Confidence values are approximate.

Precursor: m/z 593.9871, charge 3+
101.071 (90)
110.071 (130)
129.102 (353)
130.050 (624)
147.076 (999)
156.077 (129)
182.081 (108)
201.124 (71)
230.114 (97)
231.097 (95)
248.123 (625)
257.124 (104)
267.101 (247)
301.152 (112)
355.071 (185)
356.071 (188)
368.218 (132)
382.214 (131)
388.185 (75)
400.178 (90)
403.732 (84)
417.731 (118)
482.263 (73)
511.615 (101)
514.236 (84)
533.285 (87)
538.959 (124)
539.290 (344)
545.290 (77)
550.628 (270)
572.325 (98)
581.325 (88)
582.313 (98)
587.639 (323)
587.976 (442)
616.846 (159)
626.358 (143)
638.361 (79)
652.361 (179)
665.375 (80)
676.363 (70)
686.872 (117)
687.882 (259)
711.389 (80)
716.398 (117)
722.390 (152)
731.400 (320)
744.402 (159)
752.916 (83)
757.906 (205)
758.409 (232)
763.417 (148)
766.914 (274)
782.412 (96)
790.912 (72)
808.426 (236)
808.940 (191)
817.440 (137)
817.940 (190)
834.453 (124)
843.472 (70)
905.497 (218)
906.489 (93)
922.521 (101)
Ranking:
  VQRLEHAAKQAAASATQ 99%
Mods: none; Chemical formula: C74H126N26O25; Matched intensity: 59%; Taxon: Homo sapiens; Stretches of unproven order: V1-E5, K9-Q10
Ions assigned: {"Q immonium": 101.071, "H immonium": 110.071, "y_1-NH3": 130.050, "y_1": 147.076, "y_2-H2O": 230.114, "y_2-NH3": 231.097, "y_2": 248.123, "y_3-H2O": 301.152, "b_6(2+)": 382.214, "y_4-H2O": 388.185, "b_7(2+)": 417.731, "b_10-H2O(2+)": 572.325, "b_10(2+)": 581.325, "prec-H2O(3+)": 587.976, "b_11(2+)": 616.846, "b_5": 626.358, "b_12(2+)": 652.361, "b_13(2+)": 687.882, "b_14-H2O(2+)": 722.390, "b_14(2+)": 731.400, "b_15-H2O(2+)": 757.906, "b_15-NH3(2+)": 758.409, "b_6": 763.417, "b_15(2+)": 766.914, "b_16-H2O(2+)": 808.426, "b_16(2+)": 817.440, "b_16(2+) 13C": 817.940, "b_7": 834.453, "b_8": 905.497}

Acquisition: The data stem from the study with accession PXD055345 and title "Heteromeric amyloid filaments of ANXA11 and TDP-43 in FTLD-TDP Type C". The sample material stems from Homo sapiens. Sample conditions: material: prefrontal cortex, sarkosyl-insoluble filament extract; clinical group: FTLD-TDP type C; extract: sarkosyl-insoluble, chymotrypsin digest; fraction: 4. Cleaved with chymotrypsin. Recorded with HCD fragmentation (instrument: Q Exactive Plus).